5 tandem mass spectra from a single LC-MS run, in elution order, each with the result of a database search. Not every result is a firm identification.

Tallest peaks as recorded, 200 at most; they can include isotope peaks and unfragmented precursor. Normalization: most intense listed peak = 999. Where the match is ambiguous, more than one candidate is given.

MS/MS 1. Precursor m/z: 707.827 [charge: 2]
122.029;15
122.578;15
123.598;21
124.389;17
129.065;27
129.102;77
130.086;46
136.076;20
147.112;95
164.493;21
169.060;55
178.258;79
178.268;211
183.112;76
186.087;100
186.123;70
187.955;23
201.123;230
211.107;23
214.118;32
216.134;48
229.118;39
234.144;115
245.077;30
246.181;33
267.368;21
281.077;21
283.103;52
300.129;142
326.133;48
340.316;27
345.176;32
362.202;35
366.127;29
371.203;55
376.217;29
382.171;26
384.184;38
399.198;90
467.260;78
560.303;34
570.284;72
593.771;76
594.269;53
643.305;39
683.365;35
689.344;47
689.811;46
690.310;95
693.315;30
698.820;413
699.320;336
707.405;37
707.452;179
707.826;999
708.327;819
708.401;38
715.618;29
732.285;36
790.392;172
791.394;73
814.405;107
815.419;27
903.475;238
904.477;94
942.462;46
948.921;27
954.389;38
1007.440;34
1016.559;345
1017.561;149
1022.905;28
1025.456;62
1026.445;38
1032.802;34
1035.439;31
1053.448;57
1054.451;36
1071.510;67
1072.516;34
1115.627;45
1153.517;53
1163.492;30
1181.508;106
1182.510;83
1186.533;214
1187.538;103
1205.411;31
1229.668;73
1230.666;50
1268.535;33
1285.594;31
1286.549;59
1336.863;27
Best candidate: unidentified
Observed mass: 1413.639 Da

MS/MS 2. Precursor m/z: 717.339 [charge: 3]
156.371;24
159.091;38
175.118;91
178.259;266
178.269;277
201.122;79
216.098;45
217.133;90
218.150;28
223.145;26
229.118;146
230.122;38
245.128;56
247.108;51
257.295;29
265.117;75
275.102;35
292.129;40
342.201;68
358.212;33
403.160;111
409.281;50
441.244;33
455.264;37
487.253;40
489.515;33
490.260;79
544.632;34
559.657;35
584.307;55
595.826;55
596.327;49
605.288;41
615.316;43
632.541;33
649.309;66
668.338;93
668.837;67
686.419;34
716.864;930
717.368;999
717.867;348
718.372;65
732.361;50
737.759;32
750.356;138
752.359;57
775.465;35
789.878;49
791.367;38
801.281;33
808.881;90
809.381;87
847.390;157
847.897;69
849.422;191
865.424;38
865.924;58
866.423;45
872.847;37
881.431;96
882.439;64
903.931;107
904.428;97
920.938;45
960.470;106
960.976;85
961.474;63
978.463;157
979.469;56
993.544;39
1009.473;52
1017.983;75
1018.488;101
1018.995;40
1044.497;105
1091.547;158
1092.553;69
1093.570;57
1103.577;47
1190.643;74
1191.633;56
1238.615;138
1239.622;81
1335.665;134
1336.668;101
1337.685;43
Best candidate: EYQLNDSAK(cam)YYLDSLDR
Posterior probability: 70%
Competing matches: none
Observed mass: 2148.995 Da
Fragment assignments:
175.118 y1
265.117 a2
275.102 b2-H2O
403.160 b3-H2O
490.260 y4
605.288 y5
615.316 y9^2
808.881 y13^2
809.381 y13^2+i
865.424 y14^2
865.924 y14^2+i
866.423 y14^2+2i
881.431 y7
882.439 y7+i
920.938 y15-NH3^2
1044.497 y8

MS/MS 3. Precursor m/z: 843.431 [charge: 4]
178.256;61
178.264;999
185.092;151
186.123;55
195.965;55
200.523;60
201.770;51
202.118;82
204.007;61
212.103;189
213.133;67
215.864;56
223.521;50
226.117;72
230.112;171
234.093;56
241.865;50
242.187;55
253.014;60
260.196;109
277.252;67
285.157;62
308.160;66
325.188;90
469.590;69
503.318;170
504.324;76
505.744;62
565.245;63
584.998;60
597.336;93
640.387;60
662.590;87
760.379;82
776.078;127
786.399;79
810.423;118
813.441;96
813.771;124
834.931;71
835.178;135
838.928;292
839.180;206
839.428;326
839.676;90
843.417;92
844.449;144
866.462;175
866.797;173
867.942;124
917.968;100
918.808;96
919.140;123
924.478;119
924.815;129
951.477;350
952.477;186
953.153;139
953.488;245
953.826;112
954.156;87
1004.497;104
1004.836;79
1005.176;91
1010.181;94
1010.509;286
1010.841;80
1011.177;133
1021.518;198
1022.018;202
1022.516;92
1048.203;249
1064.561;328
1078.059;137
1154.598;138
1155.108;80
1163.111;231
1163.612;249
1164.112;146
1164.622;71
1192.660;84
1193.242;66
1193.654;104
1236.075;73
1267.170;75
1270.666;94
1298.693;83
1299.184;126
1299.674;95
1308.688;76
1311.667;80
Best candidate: unidentified
Observed mass: 3369.695 Da

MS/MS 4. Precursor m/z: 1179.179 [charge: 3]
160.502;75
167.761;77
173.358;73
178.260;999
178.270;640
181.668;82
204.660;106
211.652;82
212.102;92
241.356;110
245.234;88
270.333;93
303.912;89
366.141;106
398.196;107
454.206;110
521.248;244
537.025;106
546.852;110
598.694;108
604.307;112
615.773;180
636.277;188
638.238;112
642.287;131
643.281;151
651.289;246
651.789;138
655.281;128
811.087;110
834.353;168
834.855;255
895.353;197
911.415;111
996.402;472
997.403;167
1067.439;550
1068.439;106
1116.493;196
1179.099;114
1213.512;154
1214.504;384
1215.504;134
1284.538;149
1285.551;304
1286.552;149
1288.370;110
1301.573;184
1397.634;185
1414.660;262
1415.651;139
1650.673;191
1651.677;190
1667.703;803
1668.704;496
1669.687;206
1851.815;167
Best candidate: QTFTGHESDINAIC(cam)FFPNGNAFATGSDDATC(cam)R(me)
Posterior probability: 30%
Competing matches: QTFTGHESDINAIC(cam)FFPNGNAFATGSDD(me)ATC(cam)R (confidence 10%)
The fragments leave the site open.
Observed mass: 3534.515 Da
Fragment assignments for the first candidate:
212.102 b2-H2O
454.206 internal PNGNA
521.248 y4
615.773 b11^2
636.277 y5
642.287 b12-H2O^2
643.281 y12^2
651.289 b12^2
651.789 b12^2+i
655.281 b6-NH3
834.353 y16^2
834.855 y16^2+i
895.353 y8
996.402 y9
997.403 y9+i
1067.439 y10
1068.439 y10+i
1116.493 b10
1213.512 b11-NH3
1214.504 y11
1215.504 y11+i
1284.538 b12-NH3
1285.551 y12
1286.552 y12+i
1301.573 b12
1397.634 b13-NH3
1414.660 b13
1650.673 y16-NH3
1651.677 y16-NH3+i
1667.703 y16
1668.704 y16+i
1851.815 b16-NH3

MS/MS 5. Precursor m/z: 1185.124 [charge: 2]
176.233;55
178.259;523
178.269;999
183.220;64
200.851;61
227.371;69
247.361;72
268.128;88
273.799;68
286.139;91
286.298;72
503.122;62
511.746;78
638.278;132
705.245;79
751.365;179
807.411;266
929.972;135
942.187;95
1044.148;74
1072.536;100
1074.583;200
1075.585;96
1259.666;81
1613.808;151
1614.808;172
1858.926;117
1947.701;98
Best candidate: IIPSTPFPQEGQPLILTC(cam)E(me)SK
Posterior probability: 35%
Competing matches: none
Observed mass: 2368.233 Da
Fragment assignments:
268.128 internal PST-H2O
286.139 internal PST
638.278 y5
751.365 y6
807.411 y14^2
1074.583 y9
1075.585 y9+i
1259.666 y11
1613.808 y14
1614.808 y14+i

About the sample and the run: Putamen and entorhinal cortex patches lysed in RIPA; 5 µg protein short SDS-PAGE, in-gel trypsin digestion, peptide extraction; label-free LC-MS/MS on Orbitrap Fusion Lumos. Sample details: organism: Papio (baboon). The protease here was trypsin. MS instrument: Orbitrap Fusion Lumos | fragmentation: HCD.